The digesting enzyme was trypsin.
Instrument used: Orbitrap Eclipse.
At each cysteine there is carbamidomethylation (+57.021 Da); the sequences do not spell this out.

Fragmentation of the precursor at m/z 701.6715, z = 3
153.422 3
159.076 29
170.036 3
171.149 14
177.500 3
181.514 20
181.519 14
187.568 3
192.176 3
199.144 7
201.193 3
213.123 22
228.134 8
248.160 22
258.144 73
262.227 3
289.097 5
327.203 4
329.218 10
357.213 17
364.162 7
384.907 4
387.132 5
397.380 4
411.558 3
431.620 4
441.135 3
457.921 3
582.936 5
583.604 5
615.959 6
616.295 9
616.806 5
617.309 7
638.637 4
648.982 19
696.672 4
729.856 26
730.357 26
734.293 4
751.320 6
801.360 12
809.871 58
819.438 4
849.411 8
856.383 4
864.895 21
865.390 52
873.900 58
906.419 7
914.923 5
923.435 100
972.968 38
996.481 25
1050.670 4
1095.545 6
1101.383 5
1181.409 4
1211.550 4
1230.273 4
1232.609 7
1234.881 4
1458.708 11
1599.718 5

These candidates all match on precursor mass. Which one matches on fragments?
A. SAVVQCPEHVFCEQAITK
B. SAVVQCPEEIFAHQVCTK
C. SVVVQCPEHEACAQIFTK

SAVVQCPEHVFCEQAITK, option A. Tally of matched b and y ions: 15 for A, 12 for B and 1 for C.

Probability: 99%
Fragment ions:
248.160  y2
849.411  y7
996.481  y8
1095.545  y9
1232.609  y10
616.806  y10 2+
1458.708  y12
729.856  y12 2+
809.871  y13 2+
873.900  y14 2+
923.435  y15 2+
615.959  y15 3+
972.968  y16 2+
648.982  y16 3+
159.076  b2
258.144  b3
357.213  b4
801.360  y13-NH3 2+
864.895  y14-H2O 2+
865.390  y14-NH3 2+
914.923  y15-NH3 2+
329.218  a4
171.149  internal-VV-CO
199.144  internal-VV
228.134  internal-VQ
289.097  internal-QC
327.203  internal-VVQ
364.162  internal-PEH
387.132  internal-CPE
616.295  y15 3+ iso1
730.357  y12 2+ iso1